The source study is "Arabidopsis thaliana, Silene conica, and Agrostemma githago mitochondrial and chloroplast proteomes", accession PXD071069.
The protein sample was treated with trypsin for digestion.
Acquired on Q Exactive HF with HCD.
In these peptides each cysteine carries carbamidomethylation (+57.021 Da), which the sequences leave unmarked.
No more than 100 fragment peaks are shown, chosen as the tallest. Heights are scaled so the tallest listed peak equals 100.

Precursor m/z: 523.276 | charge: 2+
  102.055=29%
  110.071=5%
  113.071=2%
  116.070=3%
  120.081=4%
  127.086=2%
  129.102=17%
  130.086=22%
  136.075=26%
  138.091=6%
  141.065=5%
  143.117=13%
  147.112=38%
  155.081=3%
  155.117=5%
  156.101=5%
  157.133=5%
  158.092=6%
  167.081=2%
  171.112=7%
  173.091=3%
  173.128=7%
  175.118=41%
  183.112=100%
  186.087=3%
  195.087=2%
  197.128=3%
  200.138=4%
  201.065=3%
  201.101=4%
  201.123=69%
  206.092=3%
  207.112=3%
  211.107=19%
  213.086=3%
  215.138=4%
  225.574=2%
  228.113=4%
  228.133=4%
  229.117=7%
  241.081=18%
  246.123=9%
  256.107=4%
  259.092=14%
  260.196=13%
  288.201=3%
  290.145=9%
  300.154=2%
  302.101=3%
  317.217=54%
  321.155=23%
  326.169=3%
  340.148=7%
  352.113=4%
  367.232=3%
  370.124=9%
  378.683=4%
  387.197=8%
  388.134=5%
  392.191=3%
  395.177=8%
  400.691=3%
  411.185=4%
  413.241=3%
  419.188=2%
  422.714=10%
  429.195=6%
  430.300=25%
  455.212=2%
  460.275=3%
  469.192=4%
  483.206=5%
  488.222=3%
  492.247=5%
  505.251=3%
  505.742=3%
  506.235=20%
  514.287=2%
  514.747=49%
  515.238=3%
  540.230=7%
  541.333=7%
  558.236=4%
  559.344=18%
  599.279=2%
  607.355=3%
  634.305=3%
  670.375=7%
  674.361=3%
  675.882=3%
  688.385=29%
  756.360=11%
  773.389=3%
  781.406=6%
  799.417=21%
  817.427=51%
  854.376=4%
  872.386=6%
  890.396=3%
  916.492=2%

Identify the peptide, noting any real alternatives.
EVEEEIGIK
Confidence in the match: confident

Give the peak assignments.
[(102.055, "a1"), (129.102, "y1-H2O"), (130.086, "y1-NH3"), (143.117, "internal IG-CO"), (147.112, "y1"), (171.112, "internal IG"), (201.123, "a2"), (211.107, "b2-H2O"), (229.117, "b2"), (241.081, "internal EE-H2O"), (259.092, "internal EE"), (260.196, "y2"), (300.154, "internal EIG"), (317.217, "y3"), (340.148, "b3-H2O"), (370.124, "internal EEE-H2O"), (388.134, "internal EEE"), (413.241, "internal EIGI"), (429.195, "internal EEIG"), (430.300, "y4"), (469.192, "b4-H2O"), (541.333, "y5-H2O"), (559.344, "y5"), (670.375, "y6-H2O"), (688.385, "y6"), (799.417, "y7-H2O"), (817.427, "y7"), (916.492, "y8")]